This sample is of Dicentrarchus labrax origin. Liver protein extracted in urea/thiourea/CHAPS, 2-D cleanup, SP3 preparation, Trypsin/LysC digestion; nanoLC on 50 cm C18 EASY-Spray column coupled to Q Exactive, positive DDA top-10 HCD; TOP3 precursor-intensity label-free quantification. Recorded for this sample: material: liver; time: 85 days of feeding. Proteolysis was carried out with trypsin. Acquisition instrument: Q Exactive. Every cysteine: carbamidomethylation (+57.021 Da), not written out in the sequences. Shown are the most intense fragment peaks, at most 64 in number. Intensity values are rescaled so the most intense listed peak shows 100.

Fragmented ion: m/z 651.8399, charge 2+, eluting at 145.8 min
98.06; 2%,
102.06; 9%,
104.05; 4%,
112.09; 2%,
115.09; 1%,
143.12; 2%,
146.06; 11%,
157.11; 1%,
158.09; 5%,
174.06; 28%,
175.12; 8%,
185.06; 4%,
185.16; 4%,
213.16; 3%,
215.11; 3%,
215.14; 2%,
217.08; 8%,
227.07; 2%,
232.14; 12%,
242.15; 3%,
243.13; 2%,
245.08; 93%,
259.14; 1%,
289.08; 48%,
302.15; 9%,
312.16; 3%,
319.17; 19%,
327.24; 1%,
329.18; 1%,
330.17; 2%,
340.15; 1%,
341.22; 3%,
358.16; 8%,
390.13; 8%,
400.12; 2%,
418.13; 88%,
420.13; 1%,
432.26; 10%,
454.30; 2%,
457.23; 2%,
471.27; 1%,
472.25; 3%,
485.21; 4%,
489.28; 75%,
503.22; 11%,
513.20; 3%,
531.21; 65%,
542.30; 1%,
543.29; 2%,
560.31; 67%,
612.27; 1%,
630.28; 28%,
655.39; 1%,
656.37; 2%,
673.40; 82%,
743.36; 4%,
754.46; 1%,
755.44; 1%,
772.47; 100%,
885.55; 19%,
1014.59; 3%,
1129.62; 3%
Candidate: [Acetyl]-MDEIVIAGISGR
How sure: firm, 99%
Modified residues: acetylation on the N-terminus
Chemical formula: C55H95N15O19S
Theoretical neutral mass: 1301.6649 Da
Intensity explained: 97%
Cleavages seen: 11 of 11
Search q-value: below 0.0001
Order not fixed by the main ion series: none
Marked peaks: immonium E 102.06, immonium M 104.05, immonium R-NH3 112.09, a1 146.06, y1-H2O 157.11, y1-NH3 158.09, b1 174.06, y1 175.12, internal IV-CO 185.16, internal IV 213.16, y2-NH3 215.11, internal EI-CO 215.14, internal DE-CO 217.08, internal DE-H2O 227.07, y2 232.14, internal IAG 242.15, internal EI 243.13, internal DE 245.08, b2 289.08, y3-NH3 302.15, y3 319.17, internal AGIS 329.18, internal DEI-H2O 340.15, internal VIAG 341.22, internal DEI 358.16, a3 390.13, b3-H2O 400.12, b3 418.13, y4 432.26, internal DEIV 457.23, y5-H2O 471.27, y5-NH3 472.25, y5 489.28, a4 503.22, b4-H2O 513.20, b4 531.21, y6-H2O 542.30, y6-NH3 543.29, y6 560.31, b5-H2O 612.27, b5 630.28, y7-H2O 655.39, y7-NH3 656.37, y7 673.40, b6 743.36, y8-H2O 754.46, y8-NH3 755.44, y8 772.47, y9 885.55, y10 1014.59, y11 1129.62